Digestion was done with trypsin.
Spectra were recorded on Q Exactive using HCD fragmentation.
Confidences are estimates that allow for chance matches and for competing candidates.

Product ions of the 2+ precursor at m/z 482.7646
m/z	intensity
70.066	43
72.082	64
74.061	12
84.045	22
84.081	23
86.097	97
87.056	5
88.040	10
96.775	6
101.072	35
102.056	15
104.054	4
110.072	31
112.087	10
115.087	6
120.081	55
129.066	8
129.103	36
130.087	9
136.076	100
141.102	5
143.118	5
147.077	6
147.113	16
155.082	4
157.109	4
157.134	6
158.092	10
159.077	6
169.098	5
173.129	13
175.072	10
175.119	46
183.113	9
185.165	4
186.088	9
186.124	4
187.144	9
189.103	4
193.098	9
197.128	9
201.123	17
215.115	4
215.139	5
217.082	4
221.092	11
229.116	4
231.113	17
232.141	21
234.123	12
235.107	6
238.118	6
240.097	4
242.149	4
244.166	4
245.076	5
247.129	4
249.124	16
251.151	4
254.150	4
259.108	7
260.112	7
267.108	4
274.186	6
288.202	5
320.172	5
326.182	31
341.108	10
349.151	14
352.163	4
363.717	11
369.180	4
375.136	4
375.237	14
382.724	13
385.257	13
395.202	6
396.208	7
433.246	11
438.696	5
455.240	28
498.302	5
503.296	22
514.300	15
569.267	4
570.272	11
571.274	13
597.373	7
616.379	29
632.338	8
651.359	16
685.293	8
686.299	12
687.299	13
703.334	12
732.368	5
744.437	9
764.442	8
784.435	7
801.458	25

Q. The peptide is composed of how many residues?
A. 8 residues.

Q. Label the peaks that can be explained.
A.
immonium V	72.082
immonium T	74.061
immonium Q-17	84.045
immonium L/I	86.097
immonium Q	101.072
immonium R-17	112.087
immonium Y	136.076
y(1)-18	157.109
y(1)-17	158.092
y(1)	175.119
a(2)	193.098
b(2)	221.092
y(2)	274.186
b(3)	349.151
y(6)-18^2	363.717
y(3)	375.237
y(4)	503.296
y(5)	616.379
y(6)	744.437
y(7)-17	784.435
y(7)	801.458

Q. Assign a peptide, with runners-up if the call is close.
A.
  YGQLQTVR [high]

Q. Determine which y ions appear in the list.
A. y1, y2, y3, y4, y5, y6 and y7.

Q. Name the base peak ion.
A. m/z 136.076 = immonium Y; the immonium ion of tyrosine.

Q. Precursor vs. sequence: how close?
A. Referenced to the computed m/z of 482.7642, the error is +0.9 ppm.

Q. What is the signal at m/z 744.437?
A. m/z 744.437: y(6), the last 6 residues (QLQTVR), charge 1+.